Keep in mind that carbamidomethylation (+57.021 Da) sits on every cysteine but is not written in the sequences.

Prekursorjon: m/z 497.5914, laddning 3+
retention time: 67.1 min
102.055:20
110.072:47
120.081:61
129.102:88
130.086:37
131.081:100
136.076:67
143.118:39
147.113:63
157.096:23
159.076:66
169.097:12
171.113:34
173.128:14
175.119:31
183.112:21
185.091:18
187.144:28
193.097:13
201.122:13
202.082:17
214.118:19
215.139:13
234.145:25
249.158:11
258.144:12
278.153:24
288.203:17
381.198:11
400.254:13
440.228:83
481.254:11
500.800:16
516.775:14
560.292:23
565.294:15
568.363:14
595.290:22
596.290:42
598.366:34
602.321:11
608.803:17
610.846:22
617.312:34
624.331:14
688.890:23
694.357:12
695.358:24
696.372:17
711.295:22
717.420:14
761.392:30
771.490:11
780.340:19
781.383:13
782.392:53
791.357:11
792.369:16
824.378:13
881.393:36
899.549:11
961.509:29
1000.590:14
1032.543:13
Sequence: SAVNSASIHNYLSK
Certainty: 99%
Also possible: none in contention
Formula: C64H103N19O22
Error: -0.1 ppm
Explained intensity: 41%
Bonds covered: 9 of 13
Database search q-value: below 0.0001
Protein: Neuroblastoma amplified sequence (Nbas, E9Q411)
Residues: 563-576
Neutral mass: 1489.752 Da
Residues the ladder does not order: S1-A2, S7-I8, N10-L12
Matched peaks: 147.11 is y1, 234.15 is y2, 624.33 is y5, 761.39 is y6, 381.20 is y6++, 961.51 is y8, 481.25 is y8++, 1032.54 is y9, 516.78 is y9++, 560.29 is y10++, 617.31 is y11++, 159.08 is b2, 258.14 is b3, 129.10 is y1-H2O, 130.09 is y1-NH3, 608.80 is y11-NH3++, 131.08 is a2, 110.07 is Imm-H, 136.08 is Imm-Y

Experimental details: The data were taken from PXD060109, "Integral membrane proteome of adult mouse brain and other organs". In terms of species, the sample is from Mus musculus. Conditions of this sample: genotype: wild type; material: intestine; extract: integral membrane fraction (carbonate-extracted); time: adult. Digestion: trypsin.